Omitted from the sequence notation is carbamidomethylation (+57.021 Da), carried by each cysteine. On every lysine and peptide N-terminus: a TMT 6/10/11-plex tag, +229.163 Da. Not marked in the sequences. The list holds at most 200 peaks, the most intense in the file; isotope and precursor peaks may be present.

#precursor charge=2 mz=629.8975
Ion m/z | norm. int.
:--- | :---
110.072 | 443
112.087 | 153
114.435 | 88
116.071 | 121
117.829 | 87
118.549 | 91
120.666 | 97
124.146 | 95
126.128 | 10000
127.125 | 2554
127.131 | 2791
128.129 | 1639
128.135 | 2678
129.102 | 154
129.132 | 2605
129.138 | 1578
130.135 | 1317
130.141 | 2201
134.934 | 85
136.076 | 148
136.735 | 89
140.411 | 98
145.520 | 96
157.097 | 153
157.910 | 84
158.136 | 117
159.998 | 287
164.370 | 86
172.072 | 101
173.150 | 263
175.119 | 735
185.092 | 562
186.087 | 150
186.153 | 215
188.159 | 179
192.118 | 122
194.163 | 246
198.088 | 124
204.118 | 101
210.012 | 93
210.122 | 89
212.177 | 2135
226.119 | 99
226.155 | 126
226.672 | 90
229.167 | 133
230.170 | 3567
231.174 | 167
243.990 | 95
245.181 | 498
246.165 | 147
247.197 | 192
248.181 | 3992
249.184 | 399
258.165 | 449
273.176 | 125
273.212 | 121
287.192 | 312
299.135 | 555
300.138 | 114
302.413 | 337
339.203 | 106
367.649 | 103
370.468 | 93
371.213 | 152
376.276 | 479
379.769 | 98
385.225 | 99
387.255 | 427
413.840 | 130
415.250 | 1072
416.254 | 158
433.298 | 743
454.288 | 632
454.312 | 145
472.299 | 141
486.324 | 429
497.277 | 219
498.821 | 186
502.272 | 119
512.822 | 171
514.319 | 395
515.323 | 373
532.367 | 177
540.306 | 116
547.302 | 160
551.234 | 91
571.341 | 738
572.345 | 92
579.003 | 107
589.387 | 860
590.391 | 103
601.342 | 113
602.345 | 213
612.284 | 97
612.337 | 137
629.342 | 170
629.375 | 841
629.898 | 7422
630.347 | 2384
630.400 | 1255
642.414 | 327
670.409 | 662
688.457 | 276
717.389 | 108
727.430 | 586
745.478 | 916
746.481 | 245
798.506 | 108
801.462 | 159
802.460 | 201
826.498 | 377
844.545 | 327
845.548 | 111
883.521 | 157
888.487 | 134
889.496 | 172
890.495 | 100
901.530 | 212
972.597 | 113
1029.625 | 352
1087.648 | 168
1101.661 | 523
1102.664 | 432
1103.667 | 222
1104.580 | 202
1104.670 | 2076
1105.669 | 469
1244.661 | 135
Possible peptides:
- GQVGVGVGK (confidence 99%)
Modified residues: only the fixed ones | Elemental formula: C50[13C]8H101N13[15N]2O15 | Precursor error: -0.5 ppm | Intensity explained: 64% | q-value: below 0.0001 | Species: Synechococcus elongatus | Precursor neutral mass: 1257.780 Da
Peak annotations:
m/z 126.128: reporter
m/z 629.898: p^2+
m/z 230.170: cleaved tag
m/z 127.131: reporter
m/z 128.135: reporter
m/z 129.132: reporter
m/z 127.125: reporter
m/z 130.141: reporter
m/z 128.129: reporter
m/z 129.138: reporter
m/z 130.135: reporter
m/z 630.400: p^2+ iso1
m/z 415.250: b2
m/z 745.478: y6
m/z 589.387: y4
m/z 433.298: y2
m/z 571.341: b4
m/z 670.409: b5
m/z 727.430: b6
m/z 376.276: y1
m/z 486.324: a3
m/z 387.255: a2
m/z 514.319: b3
m/z 826.498: b7
m/z 844.545: y7
m/z 642.414: a5
m/z 287.192: b1
m/z 688.457: y5
m/z 746.481: y6 iso1
m/z 532.367: y3
m/z 231.174: cleaved tag iso1
m/z 416.254: b2 iso1
m/z 883.521: b8
m/z 972.597: y8
m/z 845.548: y7 iso1
m/z 798.506: a7
m/z 590.391: y4 iso1
m/z 572.345: b4 iso1

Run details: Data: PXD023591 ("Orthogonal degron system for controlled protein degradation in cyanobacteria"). The origin of the sample is Synechococcus elongatus PCC 7942 = FACHB-805. The study installs and optimizes an orthogonal degron system for inducible, controlled protein degradation in the cyanobacterium Synechococcus elongatus PCC 7942. Proteome-wide effects were assessed by TMT-labelled quantitative proteomics comparing uninduced cultures with cultures induced for 2 h and 4 h, three replicates each, all multiplexed in one run. Digestion: trypsin.